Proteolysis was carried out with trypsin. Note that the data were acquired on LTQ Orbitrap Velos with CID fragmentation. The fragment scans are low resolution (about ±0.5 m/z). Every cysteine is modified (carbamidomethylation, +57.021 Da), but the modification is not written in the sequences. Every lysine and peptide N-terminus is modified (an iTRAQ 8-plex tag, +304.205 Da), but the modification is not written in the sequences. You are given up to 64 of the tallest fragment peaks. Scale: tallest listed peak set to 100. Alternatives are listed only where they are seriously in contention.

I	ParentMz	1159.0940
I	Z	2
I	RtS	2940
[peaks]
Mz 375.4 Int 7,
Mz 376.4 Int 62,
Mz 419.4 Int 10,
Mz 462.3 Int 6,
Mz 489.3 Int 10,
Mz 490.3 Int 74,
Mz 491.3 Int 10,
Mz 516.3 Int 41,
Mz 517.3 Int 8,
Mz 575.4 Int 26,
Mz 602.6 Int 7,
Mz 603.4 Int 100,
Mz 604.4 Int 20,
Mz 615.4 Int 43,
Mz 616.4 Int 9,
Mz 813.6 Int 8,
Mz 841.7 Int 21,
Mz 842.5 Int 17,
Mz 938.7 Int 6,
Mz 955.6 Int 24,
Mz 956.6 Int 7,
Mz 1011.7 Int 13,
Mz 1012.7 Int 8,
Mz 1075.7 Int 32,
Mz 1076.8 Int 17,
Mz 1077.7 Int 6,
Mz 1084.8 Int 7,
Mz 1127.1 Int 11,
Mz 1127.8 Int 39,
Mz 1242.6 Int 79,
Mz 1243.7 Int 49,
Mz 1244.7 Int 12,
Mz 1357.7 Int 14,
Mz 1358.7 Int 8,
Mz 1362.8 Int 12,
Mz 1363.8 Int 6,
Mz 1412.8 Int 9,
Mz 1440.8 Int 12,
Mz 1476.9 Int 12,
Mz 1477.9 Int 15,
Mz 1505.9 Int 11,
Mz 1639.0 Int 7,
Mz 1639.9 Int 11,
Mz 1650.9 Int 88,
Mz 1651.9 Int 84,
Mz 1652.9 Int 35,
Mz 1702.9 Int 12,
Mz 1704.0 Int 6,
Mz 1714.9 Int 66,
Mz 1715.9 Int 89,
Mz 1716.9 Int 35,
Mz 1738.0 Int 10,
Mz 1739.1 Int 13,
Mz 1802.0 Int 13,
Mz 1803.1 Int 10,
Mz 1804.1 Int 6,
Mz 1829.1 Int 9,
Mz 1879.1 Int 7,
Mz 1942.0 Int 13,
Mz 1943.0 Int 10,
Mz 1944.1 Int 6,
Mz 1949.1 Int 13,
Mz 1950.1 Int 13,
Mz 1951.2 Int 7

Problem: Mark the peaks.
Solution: 376.4 is b1+; 419.4 is y3+; 462.3 is a2+; 490.3 is b2+; 491.3 is b2+ iso1; 516.3 is y4+; 517.3 is y4+ iso1; 575.4 is a3+; 603.4 is b3+; 604.4 is b3+ iso1; 615.4 is y5+; 616.4 is y5+ iso1; 813.6 is b5+; 841.7 is y7+; 955.6 is y8+; 956.6 is y8+ iso1; 1075.7 is b7+; 1076.8 is b7+ iso1; 1084.8 is y9+; 1242.6 is y11+; 1243.7 is y11+ iso1; 1357.7 is y12+; 1358.7 is y12+ iso1; 1362.8 is b10+; 1363.8 is b10+ iso1; 1476.9 is b11+; 1702.9 is b13+; 1704.0 is b13+ iso1; 1714.9 is y15+; 1802.0 is b14+; 1803.1 is b14+ iso1; 1942.0 is y17+; 1943.0 is y17+ iso1

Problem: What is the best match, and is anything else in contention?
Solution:
  ANIPIM[+15.9949]DTGENPEVPFPR, secure

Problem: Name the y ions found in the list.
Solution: y3, y4, y5, y7, y8, y9, y11, y12, y15 and y17.

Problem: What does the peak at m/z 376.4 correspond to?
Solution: The peak at m/z 376.4 is b1+: the first residue (A), charge 1+.

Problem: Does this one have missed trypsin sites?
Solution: No missed cleavages.

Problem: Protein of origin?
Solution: V-type proton ATPase 116 kDa subunit a 1 (Atp6v0a1, P25286, Rattus norvegicus), residues 75 to 92.